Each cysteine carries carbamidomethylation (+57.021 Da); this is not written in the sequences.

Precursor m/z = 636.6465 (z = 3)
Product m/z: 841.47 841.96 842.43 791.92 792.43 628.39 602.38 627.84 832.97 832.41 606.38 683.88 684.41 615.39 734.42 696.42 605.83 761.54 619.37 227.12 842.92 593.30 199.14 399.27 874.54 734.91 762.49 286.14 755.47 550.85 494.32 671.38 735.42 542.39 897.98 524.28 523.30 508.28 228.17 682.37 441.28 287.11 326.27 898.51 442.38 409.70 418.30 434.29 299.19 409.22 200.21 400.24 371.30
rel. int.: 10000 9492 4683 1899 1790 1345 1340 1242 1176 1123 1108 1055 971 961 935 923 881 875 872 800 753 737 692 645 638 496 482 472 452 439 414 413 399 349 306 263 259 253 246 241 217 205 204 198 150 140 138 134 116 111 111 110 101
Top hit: IIVDTYGGQGSHGGGAFSGK - 99%
Monoisotopic mass: 1906.9173 Da; Precursor error: +0.2 ppm; Intensity explained: 37%
Explained peaks: 199.14 = a2; 227.12 = b2; 326.27 = b3; 441.28 = b4; 524.28 = b5-H2O; 542.39 = b5; 602.38 = y14 2+; 605.83 = b12-H2O 2+; 683.88 = y15 2+; 734.42 = y16 2+ or a7; 791.92 = y17 2+; 832.41 = y18-H2O 2+; 841.47 = y18 2+; 897.98 = y19 2+

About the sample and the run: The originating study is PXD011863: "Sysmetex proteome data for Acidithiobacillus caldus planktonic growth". Derived from Acidithiobacillus caldus. Part of a biomining project studying planktonic and mineral-attached (biofilm) cells of acidophilic bacteria during chalcopyrite bioleaching, alone or in combinations and inoculation orders. This dataset holds proteomes of planktonic Acidithiobacillus caldus cells. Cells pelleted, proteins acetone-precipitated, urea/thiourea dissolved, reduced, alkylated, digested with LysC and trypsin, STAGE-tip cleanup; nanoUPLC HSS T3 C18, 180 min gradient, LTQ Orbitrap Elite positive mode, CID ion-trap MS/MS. The sample: material: planktonic cells. The proteins were cleaved with trypsin. Tandem mass spectra were obtained on LTQ Orbitrap Elite. MS2 resolution: low (0.5 m/z tolerance).